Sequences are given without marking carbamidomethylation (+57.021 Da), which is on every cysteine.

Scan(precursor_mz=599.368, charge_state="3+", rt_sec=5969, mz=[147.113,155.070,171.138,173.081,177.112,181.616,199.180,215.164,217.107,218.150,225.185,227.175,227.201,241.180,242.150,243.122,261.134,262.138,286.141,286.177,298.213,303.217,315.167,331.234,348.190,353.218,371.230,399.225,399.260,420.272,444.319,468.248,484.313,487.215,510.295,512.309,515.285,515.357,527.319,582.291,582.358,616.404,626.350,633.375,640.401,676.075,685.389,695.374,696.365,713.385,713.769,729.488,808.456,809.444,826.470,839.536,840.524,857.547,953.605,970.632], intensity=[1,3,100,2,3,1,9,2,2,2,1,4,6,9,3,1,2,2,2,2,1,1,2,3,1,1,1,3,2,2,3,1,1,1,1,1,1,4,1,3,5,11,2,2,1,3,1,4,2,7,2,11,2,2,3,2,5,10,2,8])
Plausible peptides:
  IIDGINSLLQLTALLAK: confident, 99%
Modifications: none
Molecular formula: C82H146N20O24
Explained intensity: 42%
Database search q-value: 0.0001
Species: Drosophila melanogaster
Neutral mass: 1795.082 Da
Residues the ladder does not order: D3-G4
What each peak is:
y1	147.113
y2	218.150
y3	331.234
y4	444.319
y5	515.357
y6	616.404
y7	729.488
y8	857.547
y9	970.632
b2	227.175
b4	399.225
b5	512.309
b6	626.350
b7	713.385
b8	826.470
y8-H2O	839.536
y8-NH3	840.524
y8-H2O++	420.272
y9-NH3	953.605
b7-H2O	695.374
b7-NH3	696.365
b8-H2O	808.456
b8-NH3	809.444
a2	199.180
a4	371.230
a5	484.313
a7	685.389
internal-IDG	286.141
internal-LTA	286.177
internal-ALL	298.213
internal-INS	315.167
internal-LTAL	399.260

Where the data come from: Sample organism: Drosophila melanogaster. Protease: trypsin. Instrument: Orbitrap Eclipse (fragmentation by HCD).